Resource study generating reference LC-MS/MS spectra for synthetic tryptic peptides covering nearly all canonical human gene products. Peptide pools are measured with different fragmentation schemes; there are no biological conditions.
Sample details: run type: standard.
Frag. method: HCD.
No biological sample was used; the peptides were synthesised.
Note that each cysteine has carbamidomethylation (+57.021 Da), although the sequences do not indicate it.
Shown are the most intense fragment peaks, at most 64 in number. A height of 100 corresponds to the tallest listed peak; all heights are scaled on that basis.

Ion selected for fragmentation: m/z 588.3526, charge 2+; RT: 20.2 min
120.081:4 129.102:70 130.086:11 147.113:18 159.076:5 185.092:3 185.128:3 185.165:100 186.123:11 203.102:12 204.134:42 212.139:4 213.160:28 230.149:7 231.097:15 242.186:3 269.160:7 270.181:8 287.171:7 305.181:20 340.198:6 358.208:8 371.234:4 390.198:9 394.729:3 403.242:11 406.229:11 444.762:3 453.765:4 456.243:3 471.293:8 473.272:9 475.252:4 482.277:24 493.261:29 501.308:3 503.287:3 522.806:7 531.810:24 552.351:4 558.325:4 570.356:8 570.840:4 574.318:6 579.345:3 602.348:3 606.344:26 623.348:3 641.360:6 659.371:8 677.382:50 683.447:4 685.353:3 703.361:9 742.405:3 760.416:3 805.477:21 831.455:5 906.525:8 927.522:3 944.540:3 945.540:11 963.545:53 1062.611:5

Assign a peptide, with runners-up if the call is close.
#1 LVGTKALSTTGK, almost certain

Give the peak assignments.
129.102 → y1-H2O
130.086 → y1-NH3
147.113 → y1
159.076 → GT internal
185.092 → TT-H2O internal
185.128 → AL internal
185.165 → a2
186.123 → y2-H2O
203.102 → TT internal
204.134 → y2
212.139 → TK-H2O internal
213.160 → b2
230.149 → TK internal
242.186 → a3
270.181 → b3
287.171 → y3-H2O
305.181 → y3
358.208 → GTKA internal
394.729 → y8-NH3^2+
403.242 → y8^2+
406.229 → y4
444.762 → y9-H2O^2+
453.765 → y9^2+
473.272 → y10-H2O^2+
475.252 → y5-H2O
482.277 → y10^2+
493.261 → y5
522.806 → y11-H2O^2+
531.810 → y11^2+
552.351 → b6-H2O
570.356 → b6
579.345 → precursor-H2O^2+
606.344 → y6
659.371 → y7-H2O
677.382 → y7
683.447 → b7
805.477 → y8
906.525 → y9
945.540 → y10-H2O
963.545 → y10
1062.611 → y11

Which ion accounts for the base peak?
The peak at m/z 185.165 is assigned to a2, which represents the first 2 residues (LV), charge 1+, minus CO.

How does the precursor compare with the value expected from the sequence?
The mass error is -1.3 ppm, as the calculated m/z is 588.3533.